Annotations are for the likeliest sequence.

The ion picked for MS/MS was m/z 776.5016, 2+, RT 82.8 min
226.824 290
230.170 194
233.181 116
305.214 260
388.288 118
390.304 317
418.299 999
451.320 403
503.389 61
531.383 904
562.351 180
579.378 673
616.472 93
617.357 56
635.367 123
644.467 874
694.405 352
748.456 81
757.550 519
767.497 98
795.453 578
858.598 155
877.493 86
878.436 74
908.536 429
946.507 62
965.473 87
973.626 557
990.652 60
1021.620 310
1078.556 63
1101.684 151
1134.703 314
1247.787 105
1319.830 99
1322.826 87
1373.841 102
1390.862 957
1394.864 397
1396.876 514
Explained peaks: y1 at 451.320; y2 at 579.378; y3 at 694.405; y4 at 795.453; y5 at 908.536; y6 at 1021.620; y7 at 1134.703; b1 at 418.299; b2 at 531.383; b3 at 644.467; b4 at 757.550; b5 at 858.598; b6 at 973.626; b7 at 1101.684; y2-NH3 at 562.351; a1 at 390.304; a2 at 503.389; a3 at 616.472; p-H2O++ at 767.497; intact tag at 305.214
Putative IDs: {"(+304.21)-LLLLTDQK(+304.21)": 0.99}
PTMs: a TMTpro tag on the N-terminus and a TMTpro tag on K8 | Molecular formula: C59[13C]14H128N12[15N]4O19 | Theoretical neutral mass: 1550.9893 Da | Mass error: -0.4 ppm | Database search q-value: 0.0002 | Neutral mass: 1550.989 Da
Probably mixed in: (+304.21)-ASATIESLTALSGNVGVNYR, charge 3, m/z 776.42; its peaks: b4 at 635.367; b5 at 748.456; b6 at 877.493; y9 at 965.473

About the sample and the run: Digested with trypsin. The measurements were made on Orbitrap Fusion Lumos.